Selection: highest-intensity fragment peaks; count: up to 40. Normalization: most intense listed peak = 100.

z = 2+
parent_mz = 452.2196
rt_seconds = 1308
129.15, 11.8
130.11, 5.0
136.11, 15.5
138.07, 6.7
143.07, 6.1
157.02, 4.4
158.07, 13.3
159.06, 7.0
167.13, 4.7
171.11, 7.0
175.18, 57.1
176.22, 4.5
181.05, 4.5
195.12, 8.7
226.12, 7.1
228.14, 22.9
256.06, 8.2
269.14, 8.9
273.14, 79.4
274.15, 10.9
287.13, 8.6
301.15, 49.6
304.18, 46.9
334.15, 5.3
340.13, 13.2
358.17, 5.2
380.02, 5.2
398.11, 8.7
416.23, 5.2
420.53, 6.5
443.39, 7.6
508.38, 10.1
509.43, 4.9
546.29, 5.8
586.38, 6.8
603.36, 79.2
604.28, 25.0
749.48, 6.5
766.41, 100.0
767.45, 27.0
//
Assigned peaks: 175.18 (y1) | 304.18 (y2) | 546.29 (y4) | 603.36 (y5) | 766.41 (y6) | 301.15 (b2) | 358.17 (b3) | 158.07 (y1-NH3) | 287.13 (y2-NH3) | 416.23 (y3-NH3) | 586.38 (y5-NH3) | 340.13 (b3-H2O) | 273.14 (a2) | 136.11 (immonium Y) | 604.28 (y5 isotope) | 767.45 (y6 isotope)
Possible sequences:
1. HYGIEER (confidence 0.99)
Modifications: none
Chemical formula: C39H58N12O13
Calculated mass: 902.4246 Da
Explained intensity: 75%
Protein: Anti-sigma factor RshA (rshA, A0QTP3)
Position in protein: 61-67
Species: Mycolicibacterium smegmatis
Stretches of unproven order: I4-E5

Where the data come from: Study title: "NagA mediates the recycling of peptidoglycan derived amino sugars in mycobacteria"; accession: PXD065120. The sample is from Mycolicibacterium smegmatis. The sample: material: whole cells; medium: Middlebrook 7H9; time: mid-exponential phase (OD600 0.8); genotype: wild type. The protein sample was treated with trypsin for digestion. The mass spectrometer was Orbitrap Fusion. Low-resolution MS/MS; allow 0.5 m/z on fragment masses.